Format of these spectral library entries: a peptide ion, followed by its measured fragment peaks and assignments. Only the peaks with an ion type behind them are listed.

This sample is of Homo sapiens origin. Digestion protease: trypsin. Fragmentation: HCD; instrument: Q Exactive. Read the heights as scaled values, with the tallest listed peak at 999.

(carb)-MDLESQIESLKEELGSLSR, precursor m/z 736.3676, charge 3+
147.059 147 a1
175.119 87 y1
201.123 79 internal SL
215.139 60 internal LE-CO
216.098 144 internal SQ
229.118 57 internal DL
243.134 117 internal LE
262.085 116 a2
262.150 46 y2
290.081 999 b2
312.155 60 internal LES-H2O
327.131 84 internal ESQ-H2O
329.182 64 internal SQI
330.165 44 internal LES
345.140 49 internal ESQ
358.161 65 internal DLE
375.170 54 a3
403.164 241 b3
462.268 69 y4
504.211 32 a4
509.781 100 y9²⁺
519.289 300 y5
532.207 113 b4
609.838 79 y11²⁺
632.373 226 y6
665.351 38 y12-H2O²⁺
665.853 38 y12-H2O²⁺ M+1
674.362 101 y12²⁺
729.287 36 b6-H2O
730.903 127 y13²⁺
747.296 60 b6
761.415 240 y7
786.424 79 y14-NH3²⁺
794.933 66 y14²⁺
829.445 49 y15-H2O²⁺
838.446 369 y15²⁺
872.452 37 y8-H2O
890.457 445 y8
893.962 78 y16-H2O²⁺
894.463 118 y16-NH3²⁺
902.967 249 y16²⁺
959.510 273 y17²⁺
1008.517 46 y18-NH3²⁺
1017.025 141 y18²⁺
1018.550 364 y9
1131.639 122 y10
1218.668 249 y11
1329.703 36 y12-H2O
1347.710 239 y12
1460.795 104 y13
Probability: 0.90

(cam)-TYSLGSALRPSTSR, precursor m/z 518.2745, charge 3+
131.082 136 a1
136.076 144 Y immonium
158.093 68 y1-NH3
173.129 110 internal SL-CO
175.119 77 y1
201.124 37 internal SL
258.145 19 internal SLG
294.145 288 a2
322.140 38 b2
391.160 26 b3-H2O
408.738 13 y7²⁺
409.172 16 b3
444.257 19 y8²⁺
487.773 35 y9²⁺
507.278 17 y10-H2O²⁺
507.776 17 y10-H2O²⁺ M+1
516.284 302 y10²⁺
530.259 21 y5-NH3
547.284 145 y5
563.820 12 y11-H2O²⁺
564.321 14 y11-H2O²⁺ M+1
572.826 199 y11²⁺
607.336 66 y12-H2O²⁺
616.341 999 y12²⁺
686.356 36 y6-NH3
688.866 31 y13-H2O²⁺
689.369 33 y13-H2O²⁺ M+1
697.873 252 y13²⁺
799.443 42 y7-NH3
870.480 35 y8-NH3
957.507 20 y9-NH3
1014.532 94 y10-NH3
Probability: 0.85

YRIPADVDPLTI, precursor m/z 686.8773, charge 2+
132.102 47 y1
136.076 35 Y immonium
183.149 126 internal IP-CO
185.092 28 internal DP-CO
211.144 101 internal IP
213.087 25 internal DP
215.105 21 internal DV
215.139 103 y2-H2O
233.150 276 y2
284.125 32 internal PAD
294.182 64 internal PLT-H2O
303.145 65 b2-NH3
312.192 139 internal PLT
320.172 65 b2
326.173 19 internal DPL
328.224 32 y3-H2O
358.691 19 b6²⁺
405.259 21 a3
408.224 32 b7²⁺
425.276 70 y4-H2O
427.220 25 internal DPLT
433.258 53 b3
443.287 57 y4
456.734 27 b8-H2O²⁺
465.738 73 b8²⁺
498.220 61 internal PADVD
514.265 97 b9²⁺
601.345 34 b5
621.332 15 b11²⁺
716.372 367 b6
815.442 97 b7
912.458 52 b8-H2O
930.468 999 b8
1027.522 36 b9
1112.611 170 a10
1140.605 191 b10
1223.645 30 b11-H2O
Probability: 0.99